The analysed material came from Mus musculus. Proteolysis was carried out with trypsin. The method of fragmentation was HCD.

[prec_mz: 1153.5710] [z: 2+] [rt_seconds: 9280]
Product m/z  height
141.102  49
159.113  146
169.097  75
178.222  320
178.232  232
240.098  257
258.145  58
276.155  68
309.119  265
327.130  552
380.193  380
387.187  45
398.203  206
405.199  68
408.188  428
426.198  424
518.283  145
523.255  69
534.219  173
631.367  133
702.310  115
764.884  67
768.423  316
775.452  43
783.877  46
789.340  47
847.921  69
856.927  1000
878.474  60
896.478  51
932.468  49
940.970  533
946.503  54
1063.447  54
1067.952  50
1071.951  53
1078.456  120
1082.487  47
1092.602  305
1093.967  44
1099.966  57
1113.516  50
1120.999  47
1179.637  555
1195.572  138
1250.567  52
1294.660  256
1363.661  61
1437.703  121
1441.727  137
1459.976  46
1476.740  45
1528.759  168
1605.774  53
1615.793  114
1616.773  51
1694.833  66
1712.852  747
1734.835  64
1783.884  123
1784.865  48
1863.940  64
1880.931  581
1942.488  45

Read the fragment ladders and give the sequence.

With a charge of 2+, the precursor at m/z 1153.5710 amounts to 2305.127 Da as a neutral molecule.

y series, C-terminal end first, starting from the mass of water plus a proton (19.018):
y2 276.155: +257.137 = a gap that fits E + K, or R + T (order open)
y3 405.199: +129.044 = E
y4 518.283: +113.084 = L/I
y5 631.367: +113.084 = L/I
y6 768.423: +137.056 = H
y7 896.478: +128.055 = Q
y9 1092.602: +196.124 = a gap that fits P + V (order open)
y10 1179.637: +87.035 = S
y11 1294.660: +115.023 = D
y12 1441.727: +147.067 = F
y13 1528.759: +87.032 = S
y14 1615.793: +87.034 = S
y15 1712.852: +97.059 = P
y16 1783.884: +71.032 = A
y17 1880.931: +97.047 = P
Delta mass, final y ion to intact peptide (MH+): 425.20 = an unresolved gap

From the N-terminus, the b series, with one proton (1.007) as its origin:
b 240.098: +239.091 = an unresolved gap
b 327.130: +87.032 = S
b 426.198: +99.068 = V
b 523.255: +97.057 = P

From these steps alone: [gap 239.091]SVPAPSSFDS[gap 196.124]QHLLE[gap 257.137]. L is written for L/I.

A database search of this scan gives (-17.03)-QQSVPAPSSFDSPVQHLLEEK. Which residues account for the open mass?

Gap 239.091 -> (-17.03)-QQ (239.091)
Gap 196.124 -> PV (196.121)
Gap 257.137 -> EK (257.138)
Calculated mass 2305.123 Da; observed 2305.127 Da.

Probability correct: 99%
Peak annotations: 276.155 y(2), 405.199 y(3), 518.283 y(4), 631.367 y(5), 768.423 y(6), 896.478 y(7), 1092.602 y(9), 1179.637 y(10), 1294.660 y(11), 1441.727 y(12), 1528.759 y(13), 764.884 y(13)^2, 1615.793 y(14), 1712.852 y(15), 856.927 y(15)^2, 1783.884 y(16), 1880.931 y(17), 940.970 y(17)^2, 240.098 b(2), 327.130 b(3), 426.198 b(4), 523.255 b(5), 258.145 y(2)-H2O, 387.187 y(3)-H2O, 878.474 y(7)-H2O, 1694.833 y(15)-H2O, 847.921 y(15)-H2O^2, 932.468 y(17)-NH3^2, 309.119 b(3)-H2O, 408.188 b(4)-H2O, 398.203 a(4), 141.102 internal-PA-CO, 169.097 internal-PA, 534.219 internal-PSSFD